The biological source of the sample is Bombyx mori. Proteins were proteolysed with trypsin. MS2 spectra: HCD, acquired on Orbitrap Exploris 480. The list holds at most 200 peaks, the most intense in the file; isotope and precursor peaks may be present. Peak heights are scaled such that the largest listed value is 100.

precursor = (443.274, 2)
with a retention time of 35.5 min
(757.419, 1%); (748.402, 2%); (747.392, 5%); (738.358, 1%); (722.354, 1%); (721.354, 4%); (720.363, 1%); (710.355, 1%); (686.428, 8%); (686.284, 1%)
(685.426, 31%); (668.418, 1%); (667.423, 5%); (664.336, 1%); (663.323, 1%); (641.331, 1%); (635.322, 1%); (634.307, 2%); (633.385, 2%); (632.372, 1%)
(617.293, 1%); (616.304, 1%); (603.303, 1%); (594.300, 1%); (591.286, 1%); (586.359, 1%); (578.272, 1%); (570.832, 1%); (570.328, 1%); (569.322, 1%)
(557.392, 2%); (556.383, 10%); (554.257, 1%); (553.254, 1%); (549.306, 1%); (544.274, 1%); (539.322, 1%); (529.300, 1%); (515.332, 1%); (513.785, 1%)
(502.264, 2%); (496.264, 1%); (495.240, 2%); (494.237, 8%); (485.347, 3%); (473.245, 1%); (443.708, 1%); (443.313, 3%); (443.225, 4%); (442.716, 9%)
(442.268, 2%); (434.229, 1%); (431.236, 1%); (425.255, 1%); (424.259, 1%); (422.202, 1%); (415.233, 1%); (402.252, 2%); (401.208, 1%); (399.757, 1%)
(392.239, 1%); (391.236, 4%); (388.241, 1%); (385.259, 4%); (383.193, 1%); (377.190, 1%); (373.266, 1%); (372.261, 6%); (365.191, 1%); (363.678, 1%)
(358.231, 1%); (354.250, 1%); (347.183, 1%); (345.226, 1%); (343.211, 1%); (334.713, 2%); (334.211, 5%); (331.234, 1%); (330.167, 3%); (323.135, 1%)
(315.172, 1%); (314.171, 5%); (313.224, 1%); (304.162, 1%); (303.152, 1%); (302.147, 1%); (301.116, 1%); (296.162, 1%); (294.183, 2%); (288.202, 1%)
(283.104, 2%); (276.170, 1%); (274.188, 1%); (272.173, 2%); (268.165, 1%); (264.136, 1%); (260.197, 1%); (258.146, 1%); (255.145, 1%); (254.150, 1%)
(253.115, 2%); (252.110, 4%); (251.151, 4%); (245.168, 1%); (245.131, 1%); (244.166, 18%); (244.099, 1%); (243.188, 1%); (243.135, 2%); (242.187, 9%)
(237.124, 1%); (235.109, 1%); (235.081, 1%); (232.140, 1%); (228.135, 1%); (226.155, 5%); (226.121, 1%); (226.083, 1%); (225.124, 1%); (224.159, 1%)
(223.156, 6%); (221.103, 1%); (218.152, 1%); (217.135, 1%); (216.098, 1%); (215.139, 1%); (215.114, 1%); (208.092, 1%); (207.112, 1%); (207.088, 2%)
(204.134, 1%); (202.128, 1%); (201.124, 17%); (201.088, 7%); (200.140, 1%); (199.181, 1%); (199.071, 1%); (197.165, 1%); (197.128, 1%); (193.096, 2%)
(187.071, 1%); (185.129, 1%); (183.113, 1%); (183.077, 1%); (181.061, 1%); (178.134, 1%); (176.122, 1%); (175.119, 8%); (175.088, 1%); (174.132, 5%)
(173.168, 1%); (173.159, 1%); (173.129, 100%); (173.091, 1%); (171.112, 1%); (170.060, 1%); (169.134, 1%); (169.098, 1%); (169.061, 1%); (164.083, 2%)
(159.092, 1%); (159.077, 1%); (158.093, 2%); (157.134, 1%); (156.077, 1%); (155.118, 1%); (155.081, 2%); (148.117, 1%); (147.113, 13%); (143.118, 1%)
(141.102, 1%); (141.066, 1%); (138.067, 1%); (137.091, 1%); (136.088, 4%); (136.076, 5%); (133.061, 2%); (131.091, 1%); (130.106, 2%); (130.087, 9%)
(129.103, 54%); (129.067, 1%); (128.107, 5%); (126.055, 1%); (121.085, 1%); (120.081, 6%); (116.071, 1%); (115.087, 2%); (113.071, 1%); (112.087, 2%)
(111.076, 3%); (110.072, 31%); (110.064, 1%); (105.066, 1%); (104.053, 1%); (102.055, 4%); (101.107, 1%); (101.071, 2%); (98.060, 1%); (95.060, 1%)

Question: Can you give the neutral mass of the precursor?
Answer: 884.533 Da = 2 × (m/z − 1.00728).

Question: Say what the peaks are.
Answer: [(147.11, "y1+"), (244.17, "y2+"), (372.26, "y3+"), (485.35, "y4+"), (556.38, "y5+"), (685.43, "y6+"), (399.76, "y7++"), (201.12, "b2+"), (330.17, "b3+"), (401.21, "b4+"), (129.10, "y1-H2O+"), (130.09, "y1-NH3+"), (226.16, "y2-H2O+"), (354.25, "y3-H2O+"), (334.21, "y6-H2O++"), (183.11, "b2-H2O+"), (383.19, "b4-H2O+"), (173.13, "a2+"), (157.13, "int AL-CO"), (173.09, "int EA-CO"), (183.08, "int EA-H2O"), (185.13, "int AL"), (201.09, "int EA"), (215.14, "int IE-CO"), (225.12, "int IE-H2O"), (242.19, "int LK"), (243.14, "int IE"), (296.16, "int IEA-H2O"), (313.22, "int ALK"), (314.17, "int IEA"), (442.27, "int EALK"), (101.11, "K immonium"), (102.06, "E immonium"), (130.11, "y1-H2O+ iso1"), (131.09, "y1-NH3+ iso1"), (148.12, "y1+ iso1"), (174.13, "a2+ iso1"), (202.13, "b2+ iso1"), (243.19, "int LK iso1"), (245.17, "y2+ iso1"), (315.17, "int IEA iso1"), (334.71, "y6-H2O++ iso1"), (373.27, "y3+ iso1"), (686.43, "y6+ iso1")]

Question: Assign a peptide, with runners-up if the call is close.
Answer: SIEALKPK (99%)